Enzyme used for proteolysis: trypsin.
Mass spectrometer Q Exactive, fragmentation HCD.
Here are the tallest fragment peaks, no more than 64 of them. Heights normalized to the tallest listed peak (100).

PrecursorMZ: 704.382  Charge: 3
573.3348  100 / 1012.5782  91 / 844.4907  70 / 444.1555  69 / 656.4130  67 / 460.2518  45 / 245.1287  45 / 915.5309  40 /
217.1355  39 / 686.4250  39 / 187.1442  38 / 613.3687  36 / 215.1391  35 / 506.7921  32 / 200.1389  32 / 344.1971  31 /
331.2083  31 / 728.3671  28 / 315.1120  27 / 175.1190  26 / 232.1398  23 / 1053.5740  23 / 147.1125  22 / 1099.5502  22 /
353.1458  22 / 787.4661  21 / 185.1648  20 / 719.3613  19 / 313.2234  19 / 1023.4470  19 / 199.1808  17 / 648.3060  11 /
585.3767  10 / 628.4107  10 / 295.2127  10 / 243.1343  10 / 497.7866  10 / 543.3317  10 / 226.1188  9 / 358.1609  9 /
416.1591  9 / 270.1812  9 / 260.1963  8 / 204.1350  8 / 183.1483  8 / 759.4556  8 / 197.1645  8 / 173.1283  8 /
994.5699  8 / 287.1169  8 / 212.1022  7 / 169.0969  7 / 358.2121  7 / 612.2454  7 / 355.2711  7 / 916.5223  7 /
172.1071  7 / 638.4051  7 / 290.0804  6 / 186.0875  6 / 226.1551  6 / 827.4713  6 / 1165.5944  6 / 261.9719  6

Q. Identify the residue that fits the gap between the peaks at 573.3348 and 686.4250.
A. The spacing of 113.0902 matches leucine or isoleucine (L/I), whose residue mass is 113.0841.

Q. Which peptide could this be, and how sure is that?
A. AKLPFVPGC(+57.02)EPAGTIIEVGR, almost certain

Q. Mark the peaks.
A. 175.12 [y1] | 232.14 [y2] | 331.21 [y3] | 460.25 [y4] | 573.33 [y5] | 686.43 [y6] | 787.47 [y7] | 844.49 [y8] | 915.53 [y9] | 1012.58 [y10] | 506.79 [y10²⁺] | 728.37 [y14²⁺] | 200.14 [b2] | 313.22 [b3] | 656.41 [b6] | 1099.55 [b10] | 994.57 [y10-H2O] | 497.79 [y10-H2O²⁺] | 719.36 [y14-H2O²⁺] | 295.21 [b3-H2O] | 638.41 [b6-H2O] | 169.10 [int PA] | 187.14 [int TI-CO] | 215.14 [int TI] | 217.14 [int PF-CO] | 226.12 [int PAG] | 243.13 [int IE] | 245.13 [int PF] | 290.08 [int C(+57.02)E] | 315.11 [int PGC(+57.02)] | 344.20 [int PFV] | 358.21 [int LPF] | 444.16 [int PGC(+57.02)E] | 612.25 [int PGC(+57.02)EPA]

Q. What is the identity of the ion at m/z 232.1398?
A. The peak at m/z 232.1398 belongs to y2, i.e. the last 2 residues (GR), charge 1+.

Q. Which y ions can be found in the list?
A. y1, y2, y3, y4, y5, y6, y7, y8, y9, y10 and y14.

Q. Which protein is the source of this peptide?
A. Enoyl reductase (ER) domain-containing protein (TRIADDRAFT_34392, B3SE87, Trichoplax adhaerens), residues 61 to 80.

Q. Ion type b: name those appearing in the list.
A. b2, b3, b6 and b10.